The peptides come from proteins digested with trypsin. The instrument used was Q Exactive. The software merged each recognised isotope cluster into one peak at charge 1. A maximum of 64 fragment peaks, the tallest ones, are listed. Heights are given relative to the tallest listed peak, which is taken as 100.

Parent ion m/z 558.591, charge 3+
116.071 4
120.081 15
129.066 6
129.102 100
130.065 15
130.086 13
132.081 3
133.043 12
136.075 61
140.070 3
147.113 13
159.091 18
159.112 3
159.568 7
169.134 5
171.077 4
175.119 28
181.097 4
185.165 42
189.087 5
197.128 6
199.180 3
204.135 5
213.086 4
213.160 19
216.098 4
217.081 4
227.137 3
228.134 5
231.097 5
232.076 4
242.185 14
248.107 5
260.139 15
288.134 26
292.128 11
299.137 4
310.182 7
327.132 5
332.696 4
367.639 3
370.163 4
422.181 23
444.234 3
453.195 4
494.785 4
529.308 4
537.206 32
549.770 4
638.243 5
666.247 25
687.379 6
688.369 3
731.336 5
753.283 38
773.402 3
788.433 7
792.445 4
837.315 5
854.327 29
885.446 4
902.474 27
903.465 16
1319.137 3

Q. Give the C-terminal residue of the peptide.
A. The residue is arginine (R).

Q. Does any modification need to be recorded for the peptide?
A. Yes, this peptide carries carbamidomethylation on C11.

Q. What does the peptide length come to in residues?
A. 13 residues long.

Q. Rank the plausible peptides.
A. LKTWYQTSEDC[+57.0215]SR, almost certain, 99%

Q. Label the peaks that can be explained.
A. y1 +R 175.119; y3 +C[+57.0215]S 422.181; y4 +D 537.206; y5 +E 666.247; y6 +S 753.283; y7 +T 854.327; b2 +LK 242.185; b4 +TW 529.308; b7-H2O 903.465; Imm-C(cam) 133.043; Imm-Y 136.075; Imm-W 159.091

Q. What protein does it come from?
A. C-C motif chemokine 17 (CCL17, Q92583), residues 47 to 59.

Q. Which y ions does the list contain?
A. y1, y3, y4, y5, y6 and y7.

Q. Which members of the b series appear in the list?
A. b2 and b4.